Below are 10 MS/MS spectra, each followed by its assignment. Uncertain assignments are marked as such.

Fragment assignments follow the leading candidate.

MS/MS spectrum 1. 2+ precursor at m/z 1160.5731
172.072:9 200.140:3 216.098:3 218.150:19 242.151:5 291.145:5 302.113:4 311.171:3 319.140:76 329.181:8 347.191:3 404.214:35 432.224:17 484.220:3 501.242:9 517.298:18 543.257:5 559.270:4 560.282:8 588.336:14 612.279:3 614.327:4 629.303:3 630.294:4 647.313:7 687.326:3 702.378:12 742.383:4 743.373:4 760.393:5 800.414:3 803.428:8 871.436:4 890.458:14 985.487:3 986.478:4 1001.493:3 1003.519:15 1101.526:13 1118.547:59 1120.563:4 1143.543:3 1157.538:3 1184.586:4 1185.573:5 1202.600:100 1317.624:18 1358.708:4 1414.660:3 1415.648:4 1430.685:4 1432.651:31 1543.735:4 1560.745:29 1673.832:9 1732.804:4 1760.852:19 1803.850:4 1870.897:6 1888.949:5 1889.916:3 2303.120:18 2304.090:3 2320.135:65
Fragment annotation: 218.150 (y2), 347.191 (y3), 404.214 (y4), 517.298 (y5), 588.336 (y6), 702.378 (y7), 803.428 (y8), 890.458 (y9), 1202.600 (y12), 1317.624 (y13), 1432.651 (y14), 1560.745 (y15), 1673.832 (y16), 1760.852 (y17), 172.072 (b2), 319.140 (b3), 432.224 (b4), 560.282 (b5), 647.313 (b6), 760.393 (b7), 1003.519 (b9), 1118.547 (b10), 1430.685 (b13), 1732.804 (b16), 1803.850 (b17), 200.140 (y2-H2O), 329.181 (y3-H2O), 1184.586 (y12-H2O), 1185.573 (y12-NH3), 1543.735 (y15-NH3), 1870.897 (y18-H2O), 302.113 (b3-NH3), 543.257 (b5-NH3), 629.303 (b6-H2O), 630.294 (b6-NH3), 742.383 (b7-H2O), 743.373 (b7-NH3), 1101.526 (b10-NH3), 291.145 (a3), 2320.135 (parent), 216.098 (int(QS)), 242.151 (int(IQ))
Call: NGFIQSLKDDPSQSTNALGEAK 75%; or something else 25%

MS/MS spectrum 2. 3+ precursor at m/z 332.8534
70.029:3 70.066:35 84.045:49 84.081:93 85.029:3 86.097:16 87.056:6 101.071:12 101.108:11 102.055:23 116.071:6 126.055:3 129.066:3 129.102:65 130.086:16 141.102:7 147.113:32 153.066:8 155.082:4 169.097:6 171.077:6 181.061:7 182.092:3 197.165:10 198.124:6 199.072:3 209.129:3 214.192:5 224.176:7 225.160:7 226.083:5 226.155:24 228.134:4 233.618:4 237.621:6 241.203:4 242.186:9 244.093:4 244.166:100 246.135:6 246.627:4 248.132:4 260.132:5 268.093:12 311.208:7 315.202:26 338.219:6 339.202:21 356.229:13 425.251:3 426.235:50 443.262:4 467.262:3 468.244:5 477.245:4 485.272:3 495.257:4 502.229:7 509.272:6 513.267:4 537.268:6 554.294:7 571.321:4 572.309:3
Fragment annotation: -
Call: no reliable match

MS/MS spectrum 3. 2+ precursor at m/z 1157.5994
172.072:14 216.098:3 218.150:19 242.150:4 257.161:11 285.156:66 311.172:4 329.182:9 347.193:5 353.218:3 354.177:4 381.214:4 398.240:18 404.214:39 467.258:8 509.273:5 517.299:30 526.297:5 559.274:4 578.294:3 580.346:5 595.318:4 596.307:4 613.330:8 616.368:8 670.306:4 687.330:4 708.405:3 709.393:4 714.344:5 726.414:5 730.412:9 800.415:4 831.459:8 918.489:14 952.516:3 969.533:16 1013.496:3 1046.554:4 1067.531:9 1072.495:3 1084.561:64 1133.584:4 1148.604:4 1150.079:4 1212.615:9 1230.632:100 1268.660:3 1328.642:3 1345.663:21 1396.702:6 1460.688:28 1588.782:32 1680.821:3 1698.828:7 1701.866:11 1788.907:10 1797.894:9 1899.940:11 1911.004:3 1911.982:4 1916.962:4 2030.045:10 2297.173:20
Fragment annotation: 218.150 (y2), 347.193 (y3), 404.214 (y4), 517.299 (y5), 616.368 (y6), 730.412 (y7), 831.459 (y8), 918.489 (y9), 1046.554 (y10), 1133.584 (y11), 1230.632 (y12), 1345.663 (y13), 1460.688 (y14), 1588.782 (y15), 1701.866 (y16), 1788.907 (y17), 1916.962 (y18), 2030.045 (y19), 172.072 (b2), 285.156 (b3), 398.240 (b4), 526.297 (b5), 613.330 (b6), 726.414 (b7), 969.533 (b9), 1084.561 (b10), 1268.660 (b12), 1396.702 (b13), 1698.828 (b16), 1797.894 (b17), 329.182 (y3-H2O), 1212.615 (y12-H2O), 1328.642 (y13-NH3), 1899.940 (y18-NH3), 381.214 (b4-NH3), 509.273 (b5-NH3), 595.318 (b6-H2O), 596.307 (b6-NH3), 708.405 (b7-H2O), 709.393 (b7-NH3), 952.516 (b9-NH3), 1067.531 (b10-NH3), 1680.821 (b16-H2O), 257.161 (a3), 216.098 (int(QS)), 242.150 (int(IQ))
Call: NGLIQSLKDDPSQSTNVLGEAK 75%; or something else 25%

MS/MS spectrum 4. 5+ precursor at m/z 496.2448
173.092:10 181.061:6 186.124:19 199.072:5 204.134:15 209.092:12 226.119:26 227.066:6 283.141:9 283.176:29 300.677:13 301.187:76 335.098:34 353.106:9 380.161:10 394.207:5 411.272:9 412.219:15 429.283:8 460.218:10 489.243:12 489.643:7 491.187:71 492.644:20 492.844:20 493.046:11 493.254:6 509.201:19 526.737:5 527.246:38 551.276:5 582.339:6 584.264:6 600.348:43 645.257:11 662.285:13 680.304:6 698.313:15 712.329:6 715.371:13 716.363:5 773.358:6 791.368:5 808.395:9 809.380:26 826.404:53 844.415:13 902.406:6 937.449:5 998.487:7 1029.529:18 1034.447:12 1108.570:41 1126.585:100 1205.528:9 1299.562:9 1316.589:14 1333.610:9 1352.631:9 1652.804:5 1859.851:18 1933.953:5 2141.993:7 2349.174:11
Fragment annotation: 204.134 (y2), 301.187 (y3), 429.283 (y4), 600.348 (y6), 300.677 (y6^2+), 715.371 (y7), 844.415 (y8), 1029.529 (y10), 1126.585 (y11), 227.066 (b2), 680.304 (b7), 808.395 (b8), 937.449 (b9), 526.737 (b10^2+), 186.124 (y2-H2O), 283.176 (y3-H2O), 411.272 (y4-H2O), 826.404 (y8-H2O), 1108.570 (y11-H2O), 1652.804 (y16-NH3), 1933.953 (y19-H2O), 509.201 (b5-NH3), 662.285 (b7-H2O), 791.368 (b8-NH3), 460.218 (b9-H2O^2+), 1034.447 (b10-H2O), 1205.528 (b12-H2O), 1333.610 (b13-H2O), 1859.851 (b18-H2O), 199.072 (a2), 492.644 (parent-H2O^5+), 492.844 (parent-NH3^5+), 412.219 (int(PGKE)), 527.246 (int(PGKED)), 584.264 (int(PGKEDG)), 493.046 (parent-NH3^5+ iso1)
Call: ED[Dehydrated]GNKPGKEDGNKPGKEDGNKPGK 50%; or E[Dehydrated]DGNKPGKEDGNKPGKEDGNKPGK 30%; or something else 20%
The site of the modification is ambiguous.

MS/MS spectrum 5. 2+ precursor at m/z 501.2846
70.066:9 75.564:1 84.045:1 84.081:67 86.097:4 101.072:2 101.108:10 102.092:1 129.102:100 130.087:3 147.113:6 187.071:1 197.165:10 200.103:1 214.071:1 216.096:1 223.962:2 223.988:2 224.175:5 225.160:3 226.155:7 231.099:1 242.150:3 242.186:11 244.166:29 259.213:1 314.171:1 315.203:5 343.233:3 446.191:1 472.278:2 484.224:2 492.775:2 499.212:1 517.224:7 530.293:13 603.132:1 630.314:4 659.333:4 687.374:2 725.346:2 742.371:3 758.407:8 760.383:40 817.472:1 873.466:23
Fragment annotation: 147.113 (y1), 244.166 (y2), 315.203 (y3), 530.293 (y5), 659.333 (y6), 760.383 (y7), 873.466 (y8), 242.186 (b2), 343.233 (b3), 472.278 (b4), 687.374 (b6), 758.407 (b7), 129.102 (y1-H2O), 130.087 (y1-NH3), 226.155 (y2-H2O), 742.371 (y7-H2O), 224.175 (b2-H2O), 225.160 (b2-NH3), 101.108 (a1), 492.775 (parent-NH3^2+), 200.103 (int(QA)), 216.096 (int(SQ)), 231.099 (int(TE)), 446.191 (int(TESQ)), 70.066 (P immonium), 84.045 (E-H2O immonium), 84.081 (K-NH3 immonium), 86.097 (L/I immonium), 101.072 (Q immonium)
Call: KLTESQAPK 75%; or something else 25%

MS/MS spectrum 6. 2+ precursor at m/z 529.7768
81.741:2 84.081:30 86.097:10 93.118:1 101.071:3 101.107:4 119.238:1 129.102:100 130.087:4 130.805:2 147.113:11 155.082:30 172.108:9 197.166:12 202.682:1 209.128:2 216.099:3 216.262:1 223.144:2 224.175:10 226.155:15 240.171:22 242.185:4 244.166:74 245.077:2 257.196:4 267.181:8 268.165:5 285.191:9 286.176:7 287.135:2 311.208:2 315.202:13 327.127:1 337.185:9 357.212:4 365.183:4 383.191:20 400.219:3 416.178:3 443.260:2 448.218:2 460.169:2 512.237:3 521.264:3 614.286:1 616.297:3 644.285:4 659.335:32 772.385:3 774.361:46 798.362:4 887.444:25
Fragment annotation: 147.113 (y1), 244.166 (y2), 659.335 (y6), 887.444 (y8), 172.108 (b1), 287.135 (b2), 400.219 (b3), 129.102 (y1-H2O), 130.087 (y1-NH3), 226.155 (y2-H2O), 383.191 (b3-NH3), 798.362 (b7-NH3), 521.264 (parent-NH3^2+), 416.178 (int(GDDK)), 84.081 (K-NH3 immonium), 86.097 (L/I immonium), 101.107 (K immonium)
Call: [Carbamyl]-KDIGDDKPK 50%; or K[Carbamyl]DIGDDKPK 40%
The site of the modification is ambiguous.
Protein match: Mitochondrial inner membrane i-AAA protease supercomplex subunit YME1 (YME1, P32795)

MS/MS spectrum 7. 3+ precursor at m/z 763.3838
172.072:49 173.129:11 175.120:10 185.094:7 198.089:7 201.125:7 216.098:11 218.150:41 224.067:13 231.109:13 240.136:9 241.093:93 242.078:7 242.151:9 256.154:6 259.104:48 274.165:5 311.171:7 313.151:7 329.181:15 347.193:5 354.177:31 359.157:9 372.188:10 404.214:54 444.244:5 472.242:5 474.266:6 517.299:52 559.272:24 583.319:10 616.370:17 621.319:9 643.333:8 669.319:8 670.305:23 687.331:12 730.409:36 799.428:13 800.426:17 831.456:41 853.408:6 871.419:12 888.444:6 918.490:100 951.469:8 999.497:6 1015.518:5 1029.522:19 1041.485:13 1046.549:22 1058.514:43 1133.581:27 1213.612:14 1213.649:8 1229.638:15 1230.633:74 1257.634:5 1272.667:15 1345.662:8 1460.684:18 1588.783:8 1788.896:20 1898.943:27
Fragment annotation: 218.150 (y2), 347.193 (y3), 404.214 (y4), 517.299 (y5), 616.370 (y6), 730.409 (y7), 831.456 (y8), 918.490 (y9), 1046.549 (y10), 1133.581 (y11), 1230.633 (y12), 1345.662 (y13), 1460.684 (y14), 1588.783 (y15), 1788.896 (y17), 1015.518 (y19^2+), 172.072 (b2), 259.104 (b3), 372.188 (b4), 472.242 (b9^2+), 1058.514 (b10), 201.125 (y2-NH3), 329.181 (y3-H2O), 1029.522 (y10-NH3), 1213.612 (y12-NH3), 1898.943 (y18-H2O), 241.093 (b3-H2O), 242.078 (b3-NH3), 354.177 (b4-H2O), 1041.485 (b10-NH3), 231.109 (a3), 185.094 (int(PS)), 198.089 (int(QS-H2O)), 216.098 (int(QS)), 242.151 (int(IQ)), 313.151 (int(PSQ)), 359.157 (int(KDD)), 444.244 (int(SLKD))
Call: NGSIQSLKDDPSQSTNVLGEAK 75%; or something else 25%

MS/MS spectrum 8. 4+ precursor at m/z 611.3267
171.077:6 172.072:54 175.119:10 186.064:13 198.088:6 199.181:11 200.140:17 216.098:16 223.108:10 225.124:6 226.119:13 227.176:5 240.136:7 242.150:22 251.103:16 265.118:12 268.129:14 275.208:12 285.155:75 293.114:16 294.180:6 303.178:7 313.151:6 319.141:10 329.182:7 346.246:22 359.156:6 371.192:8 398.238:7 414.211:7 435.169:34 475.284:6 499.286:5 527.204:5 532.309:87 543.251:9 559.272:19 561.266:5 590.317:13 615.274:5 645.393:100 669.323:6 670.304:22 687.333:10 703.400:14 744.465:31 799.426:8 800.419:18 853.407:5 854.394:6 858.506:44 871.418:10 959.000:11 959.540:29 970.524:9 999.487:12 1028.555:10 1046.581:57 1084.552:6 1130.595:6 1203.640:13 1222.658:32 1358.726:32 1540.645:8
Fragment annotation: 275.208 (y2), 346.246 (y3), 475.284 (y4), 532.309 (y5), 645.393 (y6), 744.465 (y7), 858.506 (y8), 959.540 (y9), 1046.581 (y10), 1358.726 (y13), 959.000 (y18^2+), 172.072 (b2), 285.155 (b3), 398.238 (b4), 1084.552 (b10), 268.129 (b3-NH3), 198.088 (int(QS-H2O)), 199.181 (int(LI-CO)), 200.140 (int(AK)), 216.098 (int(QS)), 227.176 (int(LI)), 242.150 (int(IQ)), 313.151 (int(PSQ)), 329.182 (int(IQS)), 359.156 (int(KDD)), 371.192 (int(LGEA)), 615.274 (int(PSQSTN))
Call: NGLIQSLKDDPSQSTNVLGEAKK 75%; or something else 25%

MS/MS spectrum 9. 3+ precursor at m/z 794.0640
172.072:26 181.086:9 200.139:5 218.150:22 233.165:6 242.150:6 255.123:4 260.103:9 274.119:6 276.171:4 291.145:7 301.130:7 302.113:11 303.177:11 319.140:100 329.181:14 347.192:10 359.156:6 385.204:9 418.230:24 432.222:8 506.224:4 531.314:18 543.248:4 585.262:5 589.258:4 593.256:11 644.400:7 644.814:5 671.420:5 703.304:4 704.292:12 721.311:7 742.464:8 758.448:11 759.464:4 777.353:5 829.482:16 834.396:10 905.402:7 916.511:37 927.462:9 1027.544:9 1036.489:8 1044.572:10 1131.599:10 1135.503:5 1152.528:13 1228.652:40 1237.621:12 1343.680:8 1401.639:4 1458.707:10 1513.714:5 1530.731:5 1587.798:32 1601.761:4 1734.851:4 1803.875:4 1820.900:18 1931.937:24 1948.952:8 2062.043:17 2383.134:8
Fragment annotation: 218.150 (y2), 347.192 (y3), 418.230 (y4), 531.314 (y5), 644.400 (y6), 758.448 (y7), 829.482 (y8), 916.511 (y9), 1044.572 (y10), 1131.599 (y11), 1228.652 (y12), 1343.680 (y13), 1458.707 (y14), 1820.900 (y17), 1948.952 (y18), 2062.043 (y19), 172.072 (b2), 319.140 (b3), 432.222 (b4), 1152.528 (b10), 200.139 (y2-H2O), 329.181 (y3-H2O), 1027.544 (y10-NH3), 1803.875 (y17-NH3), 1931.937 (y18-NH3), 301.130 (b3-H2O), 302.113 (b3-NH3), 777.353 (b7-NH3), 1135.503 (b10-NH3), 291.145 (a3), 242.150 (int(IQ)), 276.171 (int(FK)), 359.156 (int(KDD)), 506.224 (int(FKDD)), 585.262 (int(PSQSAN))
Call: NGFIQSFKDDPSQSANLLAEAK 75%; or something else 25%

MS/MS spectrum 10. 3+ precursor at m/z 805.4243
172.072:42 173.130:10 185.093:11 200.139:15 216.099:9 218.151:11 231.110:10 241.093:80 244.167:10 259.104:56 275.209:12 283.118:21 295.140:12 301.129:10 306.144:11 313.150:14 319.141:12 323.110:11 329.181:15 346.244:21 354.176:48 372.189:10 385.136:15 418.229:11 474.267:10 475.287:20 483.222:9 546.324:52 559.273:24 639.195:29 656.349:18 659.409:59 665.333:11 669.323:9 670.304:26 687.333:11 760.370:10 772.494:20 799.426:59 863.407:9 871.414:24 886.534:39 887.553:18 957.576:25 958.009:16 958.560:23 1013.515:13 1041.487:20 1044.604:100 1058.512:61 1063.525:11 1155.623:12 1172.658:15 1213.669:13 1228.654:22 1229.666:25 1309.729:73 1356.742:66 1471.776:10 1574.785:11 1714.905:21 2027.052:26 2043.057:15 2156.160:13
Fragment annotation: 275.209 (y2), 346.244 (y3), 475.287 (y4), 546.324 (y5), 659.409 (y6), 772.494 (y7), 886.534 (y8), 957.576 (y9), 1044.604 (y10), 1172.658 (y11), 1356.742 (y13), 1471.776 (y14), 1714.905 (y16), 958.009 (y18^2+), 2043.057 (y19), 2156.160 (y20), 172.072 (b2), 259.104 (b3), 372.189 (b4), 1058.512 (b10), 1155.623 (y11-NH3), 1013.515 (y19-NH3^2+), 241.093 (b3-H2O), 354.176 (b4-H2O), 483.222 (b5-NH3), 1041.487 (b10-NH3), 231.110 (a3), 799.426 (parent-H2O^3+), 185.093 (int(PS)), 200.139 (int(AK)), 216.099 (int(QS)), 295.140 (int(PSQ-H2O)), 313.150 (int(PSQ)), 329.181 (int(SIQ))
Call: NGSIQSLKDDPSQSANLLAEAKK 75%; or something else 25%

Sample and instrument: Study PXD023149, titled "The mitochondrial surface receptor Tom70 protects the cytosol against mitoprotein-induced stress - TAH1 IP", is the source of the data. The sample originates from Saccharomyces cerevisiae. Protease: trypsin. Run on Q Exactive HF. The software merged each recognised isotope cluster into one peak at charge 1.